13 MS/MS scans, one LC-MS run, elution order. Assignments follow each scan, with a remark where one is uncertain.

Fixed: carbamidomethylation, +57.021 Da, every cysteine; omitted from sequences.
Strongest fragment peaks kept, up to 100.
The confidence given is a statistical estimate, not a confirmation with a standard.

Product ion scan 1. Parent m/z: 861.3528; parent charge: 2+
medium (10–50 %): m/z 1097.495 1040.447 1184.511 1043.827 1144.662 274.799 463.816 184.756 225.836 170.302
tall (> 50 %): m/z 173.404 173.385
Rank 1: QDYMSGTNPNGTHYH, weak, 60%
Precursor neutral mass: 1720.691 Da
Assigned peaks: 1040.447 -> y9, 1097.495 -> y10, 1184.511 -> y11

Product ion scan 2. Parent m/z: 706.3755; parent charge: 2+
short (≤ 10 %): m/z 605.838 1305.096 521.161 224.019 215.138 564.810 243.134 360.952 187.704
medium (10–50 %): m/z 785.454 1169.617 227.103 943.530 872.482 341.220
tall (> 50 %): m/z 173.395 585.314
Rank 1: IEPEASPVLSGGQK, strong, 90%
Chemical formula: C61H102N16O22
Precursor neutral mass: 1410.736 Da
Specificity: one end was not made by the enzyme
Assigned peaks: 215.138 -> a2, 227.103 -> internal-EP, 243.134 -> b2, 585.314 -> y12^2+, 785.454 -> y8, 872.482 -> y9, 943.530 -> y10, 1169.617 -> y12

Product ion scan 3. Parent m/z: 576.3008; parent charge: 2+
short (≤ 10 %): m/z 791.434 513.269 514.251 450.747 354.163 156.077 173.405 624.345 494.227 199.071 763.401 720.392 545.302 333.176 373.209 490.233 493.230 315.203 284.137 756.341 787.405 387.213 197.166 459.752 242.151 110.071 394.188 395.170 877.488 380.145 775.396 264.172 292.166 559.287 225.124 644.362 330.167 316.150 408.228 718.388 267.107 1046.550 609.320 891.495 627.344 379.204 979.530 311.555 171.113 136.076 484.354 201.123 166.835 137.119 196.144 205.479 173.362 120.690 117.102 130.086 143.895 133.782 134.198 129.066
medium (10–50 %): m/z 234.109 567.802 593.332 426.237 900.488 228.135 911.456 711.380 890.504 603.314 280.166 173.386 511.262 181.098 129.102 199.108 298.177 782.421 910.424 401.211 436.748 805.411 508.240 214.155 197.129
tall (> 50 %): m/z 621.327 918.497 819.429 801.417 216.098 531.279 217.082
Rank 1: KYSEIPTVQS, very strong, 99%
Chemical formula: C51H82N12O18
Precursor neutral mass: 1150.587 Da
Specificity: one end was not made by the enzyme
Assigned peaks: 136.076 -> imm. Y, 171.113 -> internal-PT-CO, 181.098 -> internal-PT-H2O, 199.108 -> internal-PT, 201.123 -> internal-TV, 216.098 -> y2-H2O, 217.082 -> y2-NH3, 228.135 -> internal-VQ, 234.109 -> y2, 264.172 -> a2, 280.166 -> internal-PTV-H2O, 292.166 -> b2, 298.177 -> internal-PTV, 316.150 -> y3-NH3, 330.167 -> internal-SEI, 333.176 -> y3, 379.204 -> b3, 380.145 -> internal-YSE, 401.211 -> b7-H2O^2+, 426.237 -> internal-PTVQ, 450.747 -> b8-H2O^2+, 459.752 -> b8^2+, 490.233 -> b4-H2O, 493.230 -> internal-YSEI, 508.240 -> b4, 513.269 -> y5-H2O, 514.251 -> y5-NH3, 531.279 -> y5, 593.332 -> a5, 603.314 -> b5-H2O, 621.327 -> b5, 627.344 -> y6-NH3, 644.362 -> y6, 718.388 -> b6, 791.434 -> a7, 801.417 -> b7-H2O, 819.429 -> b7, 890.504 -> a8, 900.488 -> b8-H2O, 918.497 -> b8, 1046.550 -> b9

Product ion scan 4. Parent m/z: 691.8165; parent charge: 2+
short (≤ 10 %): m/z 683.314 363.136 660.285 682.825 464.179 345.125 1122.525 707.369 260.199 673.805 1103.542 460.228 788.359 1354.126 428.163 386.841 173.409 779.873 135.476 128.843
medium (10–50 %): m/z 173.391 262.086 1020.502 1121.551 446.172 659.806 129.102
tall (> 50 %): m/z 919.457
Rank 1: M(ox)NTTPDGDFQKL, strong, 90%
Chemical formula: C58H91N15O22S
Precursor neutral mass: 1381.618 Da
Specificity: one end was not made by the enzyme
Assigned peaks: 260.199 -> y2, 262.086 -> b2, 345.125 -> b3-H2O, 363.136 -> b3, 446.172 -> b4-H2O, 460.228 -> y8^2+, 464.179 -> b4, 683.314 -> p-NH3^2+, 707.369 -> y6, 919.457 -> y8, 1020.502 -> y9, 1103.542 -> y10-H2O, 1121.551 -> y10

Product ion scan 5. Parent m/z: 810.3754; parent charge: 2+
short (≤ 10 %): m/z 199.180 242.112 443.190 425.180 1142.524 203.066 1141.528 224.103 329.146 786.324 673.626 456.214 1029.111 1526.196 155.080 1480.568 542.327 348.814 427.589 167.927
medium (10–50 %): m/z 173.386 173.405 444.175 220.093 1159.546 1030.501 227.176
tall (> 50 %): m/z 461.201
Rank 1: LLLSDSTNADEPGSSN, strong, 90%
Chemical formula: C65H106N18O30
Precursor neutral mass: 1618.736 Da
Specificity: one end was not made by the enzyme
Assigned peaks: 155.080 -> internal-PG, 199.180 -> a2, 203.066 -> y2-NH3, 220.093 -> y2, 224.103 -> internal-PGS-H2O, 227.176 -> b2, 242.112 -> internal-PGS, 329.146 -> internal-PGSS, 443.190 -> y5-H2O, 444.175 -> y5-NH3, 461.201 -> y5, 542.327 -> b5, 1030.501 -> b10, 1141.528 -> b11-H2O, 1142.524 -> b11-NH3, 1159.546 -> b11

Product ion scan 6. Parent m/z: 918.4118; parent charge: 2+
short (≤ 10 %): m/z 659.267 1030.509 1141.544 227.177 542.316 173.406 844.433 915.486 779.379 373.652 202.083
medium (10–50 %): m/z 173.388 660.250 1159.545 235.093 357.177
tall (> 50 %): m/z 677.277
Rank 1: LLLSDSTNADEPGSSNSE, strong, 90%
Chemical formula: C73H118N20O35
Precursor neutral mass: 1834.809 Da
Specificity: one end was not made by the enzyme
Assigned peaks: 202.083 -> internal-SN, 227.177 -> b2, 235.093 -> y2, 542.316 -> b5, 659.267 -> y7-H2O, 660.250 -> y7-NH3, 677.277 -> y7, 844.433 -> b8, 915.486 -> b9, 1030.509 -> b10, 1141.544 -> b11-H2O, 1159.545 -> b11

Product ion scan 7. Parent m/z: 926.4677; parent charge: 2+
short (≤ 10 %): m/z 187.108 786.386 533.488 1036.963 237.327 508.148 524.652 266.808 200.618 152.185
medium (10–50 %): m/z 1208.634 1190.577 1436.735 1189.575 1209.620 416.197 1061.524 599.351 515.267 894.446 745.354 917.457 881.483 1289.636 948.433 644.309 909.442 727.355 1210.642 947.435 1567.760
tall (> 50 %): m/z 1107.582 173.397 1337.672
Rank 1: GGAVMVETPEGPQPVEVR, strong, 90%
Chemical formula: C79H130N22O27S
Precursor neutral mass: 1850.921 Da
Specificity: one end was not made by the enzyme
Assigned peaks: 416.197 -> b5, 515.267 -> b6, 599.351 -> y5, 644.309 -> b7, 727.355 -> b8-H2O, 745.354 -> b8, 881.483 -> y8, 917.457 -> p-H2O^2+, 1107.582 -> y10, 1208.634 -> y11, 1337.672 -> y12, 1436.735 -> y13, 1567.760 -> y14

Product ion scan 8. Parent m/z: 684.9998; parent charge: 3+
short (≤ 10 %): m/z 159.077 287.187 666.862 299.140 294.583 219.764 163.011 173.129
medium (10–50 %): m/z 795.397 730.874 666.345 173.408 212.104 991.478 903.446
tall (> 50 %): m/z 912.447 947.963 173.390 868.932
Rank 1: ASASFEELRDESQTVIDR, strong, 90%
Chemical formula: C85H137N25O34
Precursor neutral mass: 2051.978 Da
Specificity: one end was not made by the enzyme
Assigned peaks: 159.077 -> b2, 212.104 -> b3-H2O, 299.140 -> b4-H2O, 730.874 -> y12^2+, 795.397 -> y13^2+, 868.932 -> y14^2+, 903.446 -> y15-H2O^2+, 912.447 -> y15^2+, 947.963 -> y16^2+, 991.478 -> b9

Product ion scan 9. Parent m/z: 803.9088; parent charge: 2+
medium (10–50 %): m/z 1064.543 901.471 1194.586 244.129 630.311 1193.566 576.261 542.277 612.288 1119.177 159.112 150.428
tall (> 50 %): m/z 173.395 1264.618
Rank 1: SVGVAEYVAQEELGR, strong, 90%
Chemical formula: C69H111N19O25
Precursor neutral mass: 1605.803 Da
Specificity: one end was not made by the enzyme
Assigned peaks: 159.112 -> a2, 244.129 -> b3, 901.471 -> y8, 1064.543 -> y9, 1193.566 -> y10, 1264.618 -> y11

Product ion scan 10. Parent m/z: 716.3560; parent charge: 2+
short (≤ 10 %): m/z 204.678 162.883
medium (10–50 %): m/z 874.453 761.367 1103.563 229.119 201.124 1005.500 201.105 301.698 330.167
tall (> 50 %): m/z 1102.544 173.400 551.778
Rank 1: DLTPMIGQ(deam)DIEAK, moderate, 80%
Precursor neutral mass: 1430.697 Da
Assigned peaks: 201.124 -> a2, 229.119 -> b2, 330.167 -> b3, 551.778 -> y10^2+, 761.367 -> y7, 874.453 -> y8, 1005.500 -> y9, 1102.544 -> y10

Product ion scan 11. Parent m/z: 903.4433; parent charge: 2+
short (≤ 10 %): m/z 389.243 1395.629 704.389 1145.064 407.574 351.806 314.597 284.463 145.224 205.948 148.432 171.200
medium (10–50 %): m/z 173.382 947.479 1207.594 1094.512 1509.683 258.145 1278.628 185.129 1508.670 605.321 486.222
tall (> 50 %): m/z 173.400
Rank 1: LAIDDALM(ox)NEVSEIQ(deam)K, strong, 95%
Chemical formula: C76H128N18O30S
Precursor neutral mass: 1804.872 Da
Assigned peaks: 185.129 -> b2, 258.145 -> y2-H2O, 389.243 -> y3, 605.321 -> y5, 704.389 -> y6, 947.479 -> y8, 1094.512 -> y9, 1207.594 -> y10, 1278.628 -> y11, 1508.670 -> y13, 1509.683 -> y13 M+1

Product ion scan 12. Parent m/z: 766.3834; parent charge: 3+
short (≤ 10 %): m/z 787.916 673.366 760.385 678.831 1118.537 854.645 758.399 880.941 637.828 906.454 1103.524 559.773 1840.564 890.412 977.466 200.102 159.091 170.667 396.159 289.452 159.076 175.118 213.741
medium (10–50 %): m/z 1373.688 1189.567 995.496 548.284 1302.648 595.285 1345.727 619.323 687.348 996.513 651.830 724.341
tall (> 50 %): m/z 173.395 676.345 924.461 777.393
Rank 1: AQSW(kyn)LHYIDALAFTGAPFER, moderate, 80%
Precursor neutral mass: 2296.128 Da
Assigned peaks: 159.076 -> internal-TG, 159.091 -> imm. W, 175.118 -> y1, 200.102 -> b2, 548.284 -> y4, 559.773 -> b9^2+, 595.285 -> b10^2+, 619.323 -> y5, 651.830 -> b11^2+, 676.345 -> y6, 678.831 -> b12-NH3^2+, 687.348 -> b12^2+, 760.385 -> p-H2O^3+, 777.393 -> y7, 890.412 -> b7, 906.454 -> y8-H2O, 924.461 -> y8, 995.496 -> y9, 1118.537 -> b9, 1189.567 -> b10, 1302.648 -> b11, 1373.688 -> b12

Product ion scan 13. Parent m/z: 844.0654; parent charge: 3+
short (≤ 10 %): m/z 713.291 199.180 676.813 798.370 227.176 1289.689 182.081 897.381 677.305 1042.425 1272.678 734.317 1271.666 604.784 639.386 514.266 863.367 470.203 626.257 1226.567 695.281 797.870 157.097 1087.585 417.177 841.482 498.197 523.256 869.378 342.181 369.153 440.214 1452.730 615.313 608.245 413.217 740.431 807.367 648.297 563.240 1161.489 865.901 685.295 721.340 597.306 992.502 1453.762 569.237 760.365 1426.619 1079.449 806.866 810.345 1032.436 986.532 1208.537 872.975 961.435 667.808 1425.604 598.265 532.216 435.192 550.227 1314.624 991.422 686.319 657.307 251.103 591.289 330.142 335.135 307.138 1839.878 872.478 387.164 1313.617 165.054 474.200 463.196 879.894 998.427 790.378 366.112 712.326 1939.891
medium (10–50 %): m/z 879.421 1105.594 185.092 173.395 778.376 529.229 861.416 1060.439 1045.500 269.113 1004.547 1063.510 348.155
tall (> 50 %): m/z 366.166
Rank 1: LLPPFATTYTPSYSGAGGGYYPSY, very strong, 99%
Chemical formula: C121H164N24O36
Precursor neutral mass: 2529.174 Da
Specificity: one end was not made by the enzyme
Assigned peaks: 182.081 -> y1, 199.180 -> a2, 227.176 -> b2, 251.103 -> y2-H2O, 269.113 -> y2, 335.135 -> internal-GGGY, 342.181 -> internal-PPF, 348.155 -> y3-H2O, 366.166 -> y3, 413.217 -> internal-PPFA, 514.266 -> internal-PPFAT, 529.229 -> y4, 615.313 -> internal-PPFATT, 639.386 -> b6, 740.431 -> b7, 841.482 -> b8, 863.367 -> y8, 986.532 -> b9-H2O, 991.422 -> y10, 1004.547 -> b9, 1060.439 -> y11-H2O, 1087.585 -> b10-H2O, 1105.594 -> b10, 1271.666 -> b12-H2O, 1272.678 -> b12-H2O M+1, 1289.689 -> b12, 1425.604 -> y14, 1426.619 -> y14 M+1, 1452.730 -> b13

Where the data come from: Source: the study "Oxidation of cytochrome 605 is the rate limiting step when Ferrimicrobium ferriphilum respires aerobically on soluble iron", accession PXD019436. This sample is of Ferrimicrobium acidiphilum DSM 19497 origin. The study asks which respiratory proteins let the acidophilic actinobacterium Ferrimicrobium acidiphilum oxidise extracellular ferrous iron, combining in situ absorbance kinetics on intact cells with genomic and proteomic analysis. For the proteome, a single cell pellet was digested and fractionated offline into 12 fractions, each analysed by LC-MS/MS. Conditions of this sample: run type: fraction series; strain: DSM 19497; material: cells; fraction: basic reverse phase fraction 05. Digestion protease: trypsin. Instrument used: Orbitrap Fusion. Fragmentation used: HCD.